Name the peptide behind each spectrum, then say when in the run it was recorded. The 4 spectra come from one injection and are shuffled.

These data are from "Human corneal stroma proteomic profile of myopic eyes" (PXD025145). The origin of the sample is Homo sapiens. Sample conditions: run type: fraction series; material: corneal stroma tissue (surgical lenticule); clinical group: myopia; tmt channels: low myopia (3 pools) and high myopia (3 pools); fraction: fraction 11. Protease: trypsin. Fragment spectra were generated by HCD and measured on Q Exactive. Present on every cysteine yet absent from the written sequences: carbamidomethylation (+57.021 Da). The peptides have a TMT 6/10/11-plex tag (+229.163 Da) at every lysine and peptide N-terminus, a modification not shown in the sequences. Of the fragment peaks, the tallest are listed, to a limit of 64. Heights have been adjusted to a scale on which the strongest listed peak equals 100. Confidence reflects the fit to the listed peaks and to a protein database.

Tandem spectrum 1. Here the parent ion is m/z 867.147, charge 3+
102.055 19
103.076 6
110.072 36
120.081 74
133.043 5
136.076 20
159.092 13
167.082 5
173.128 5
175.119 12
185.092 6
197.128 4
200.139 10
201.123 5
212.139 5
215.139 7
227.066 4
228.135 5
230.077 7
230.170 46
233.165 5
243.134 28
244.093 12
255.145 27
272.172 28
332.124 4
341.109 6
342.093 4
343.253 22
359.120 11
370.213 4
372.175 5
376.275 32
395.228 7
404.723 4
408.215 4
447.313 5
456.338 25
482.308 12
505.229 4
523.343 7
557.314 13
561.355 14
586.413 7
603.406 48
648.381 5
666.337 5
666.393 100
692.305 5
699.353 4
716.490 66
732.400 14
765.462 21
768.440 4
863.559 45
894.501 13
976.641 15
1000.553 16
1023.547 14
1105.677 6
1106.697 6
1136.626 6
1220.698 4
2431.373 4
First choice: LLFLFLEDNELEEVPSPLPR
Confidence in the match: 99%
Assigned peaks: 102.06: imm E, 120.08: imm F, 167.08: PS-H2O internal, 175.12: y1, 185.09: PS internal, 197.13: VP internal, 215.14: LE-CO internal, 230.08: DN internal, 230.17: intact tag, 243.13: LE internal, 244.09: NE internal, 255.15: y2-NH3, 272.17: y2, 341.11: EDN-H2O internal, 343.25: b1, 359.12: EDN internal, 372.18: ELE internal, 395.23: PSPL internal, 456.34: b2, 482.31: y4, 505.23: FLED internal, 603.41: b3, 648.38: y6-H2O, 666.39: y6, 716.49: b4, 765.46: y7, 863.56: b5, 894.50: y8, 976.64: b6, 1023.55: y9, 1105.68: b7, 1136.63: y10
Retention time: 88.8 min

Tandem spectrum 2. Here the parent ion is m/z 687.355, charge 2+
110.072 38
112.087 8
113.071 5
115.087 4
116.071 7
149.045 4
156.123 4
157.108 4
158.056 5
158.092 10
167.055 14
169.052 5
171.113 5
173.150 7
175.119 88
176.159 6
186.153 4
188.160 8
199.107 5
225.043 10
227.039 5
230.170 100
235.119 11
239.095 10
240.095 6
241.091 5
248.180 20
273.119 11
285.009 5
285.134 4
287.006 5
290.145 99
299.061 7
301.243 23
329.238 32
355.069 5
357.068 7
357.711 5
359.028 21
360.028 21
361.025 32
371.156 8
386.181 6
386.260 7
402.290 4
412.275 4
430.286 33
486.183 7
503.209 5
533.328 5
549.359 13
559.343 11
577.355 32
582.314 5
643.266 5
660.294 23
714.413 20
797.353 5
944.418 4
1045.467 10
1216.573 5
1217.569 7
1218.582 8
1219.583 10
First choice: VTFHPTGDDR
Confidence in the match: 99%
Assigned peaks: 110.07: imm H, 112.09: imm R-NH3, 157.11: y1-H2O, 158.09: y1-NH3, 171.11: PT-CO internal, 175.12: y1, 199.11: PT internal, 230.17: intact tag, 235.12: HP internal, 273.12: y2-NH3, 285.13: FH internal, 290.15: y2, 301.24: a1, 329.24: b1, 371.16: PTGD internal, 386.18: TFH internal, 402.29: a2, 412.28: b2-H2O, 430.29: b2, 486.18: PTGDD internal, 549.36: a3, 559.34: b3-H2O, 577.36: b3, 643.27: y6-NH3, 660.29: y6, 714.41: b4, 797.35: y7, 944.42: y8, 1045.47: y9
Retention time: 23.1 min

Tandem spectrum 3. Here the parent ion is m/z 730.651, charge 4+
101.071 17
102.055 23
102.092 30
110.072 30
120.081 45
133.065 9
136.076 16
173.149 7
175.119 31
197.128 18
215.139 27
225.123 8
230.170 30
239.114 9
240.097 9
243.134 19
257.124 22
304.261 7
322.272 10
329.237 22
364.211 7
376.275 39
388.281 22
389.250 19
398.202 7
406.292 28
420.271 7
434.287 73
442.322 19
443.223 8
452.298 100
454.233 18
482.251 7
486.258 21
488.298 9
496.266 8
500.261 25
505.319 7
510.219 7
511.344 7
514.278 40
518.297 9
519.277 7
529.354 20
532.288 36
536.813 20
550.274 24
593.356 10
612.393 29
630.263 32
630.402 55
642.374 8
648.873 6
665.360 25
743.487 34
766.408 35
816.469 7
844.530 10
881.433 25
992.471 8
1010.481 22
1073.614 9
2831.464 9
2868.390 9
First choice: VISTITNNIQQIIEIEDTFETLR
Confidence in the match: 99%
Assigned peaks: 101.07: imm Q, 102.06: imm E, 120.08: imm F, 175.12: y1, 230.17: intact tag, 329.24: b1, 389.25: y3, 442.32: b2, 443.22: ITNN internal, 511.34: b3-H2O, 518.30: y4, 529.35: b3, 612.39: b4-H2O, 630.40: b4, 665.36: y5, 743.49: b5, 766.41: y6, 844.53: b6, 881.43: y7, 992.47: y8-H2O, 1010.48: y8
Retention time: 89.0 min

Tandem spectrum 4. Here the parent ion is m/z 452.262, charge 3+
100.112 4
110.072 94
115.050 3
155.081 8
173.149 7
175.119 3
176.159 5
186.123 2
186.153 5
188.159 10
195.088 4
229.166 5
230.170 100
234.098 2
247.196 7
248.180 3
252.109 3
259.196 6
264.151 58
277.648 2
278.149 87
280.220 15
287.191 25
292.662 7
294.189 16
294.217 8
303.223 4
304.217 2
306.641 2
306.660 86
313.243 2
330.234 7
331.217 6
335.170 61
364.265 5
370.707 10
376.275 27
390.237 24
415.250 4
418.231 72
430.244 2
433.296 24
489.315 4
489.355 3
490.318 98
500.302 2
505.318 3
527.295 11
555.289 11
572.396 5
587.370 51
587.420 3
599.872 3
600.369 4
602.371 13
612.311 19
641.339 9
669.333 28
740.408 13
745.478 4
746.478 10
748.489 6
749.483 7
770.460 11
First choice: GMHGGVPGGK
Confidence in the match: 99%
Assigned peaks: 110.07: imm H, 115.05: GG internal, 155.08: PG internal, 195.09: HG internal, 230.17: intact tag, 252.11: HGG internal, 259.20: a1, 278.15: b3++, 287.19: b1, 294.19: y4++, 306.66: b4++, 335.17: b5++, 376.28: y1, 390.24: a2, 418.23: b2, 433.30: y2, 490.32: y3, 527.30: a3, 555.29: b3, 587.37: y4, 612.31: b4, 641.34: a5, 669.33: b5
Retention time: 17.1 min